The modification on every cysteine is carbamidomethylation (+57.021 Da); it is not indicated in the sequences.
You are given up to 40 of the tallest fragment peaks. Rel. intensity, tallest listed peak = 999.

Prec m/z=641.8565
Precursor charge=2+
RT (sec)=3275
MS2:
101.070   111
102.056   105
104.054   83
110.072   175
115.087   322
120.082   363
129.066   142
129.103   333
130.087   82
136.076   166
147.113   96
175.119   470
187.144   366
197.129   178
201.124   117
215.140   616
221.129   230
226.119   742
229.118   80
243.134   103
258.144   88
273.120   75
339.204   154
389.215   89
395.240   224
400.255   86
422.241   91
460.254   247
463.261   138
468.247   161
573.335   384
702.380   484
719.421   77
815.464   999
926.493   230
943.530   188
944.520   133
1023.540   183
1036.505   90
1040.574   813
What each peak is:
mz,ion
175.119,y1 +R
389.215,y3 +VD
460.254,y4 +A
573.335,y5 +I
702.380,y6 +E
815.464,y7 +L
943.530,y8 +Q
1040.574,y9 +P
243.134,b2 +EI
468.247,b4 +PQ
273.120,y2-NH3
926.493,y8-NH3
463.261,y8-H2O(2+)
1023.540,y9-NH3
102.056,a1
215.140,a2
226.119,int PQ
339.204,int IPQ
101.070,imm. Q
Best hit: EIPQLEIAVDR
Est. probability: 0.99
Modifications: none
Chemical formula: C56H95N15O19
Monoisotopic mass: 1281.6929 Da
Bond coverage: 8 of 10
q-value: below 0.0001

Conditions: Recorded for this sample: material: cell pellet. Protease for the digest: trypsin. MS used: Q Exactive.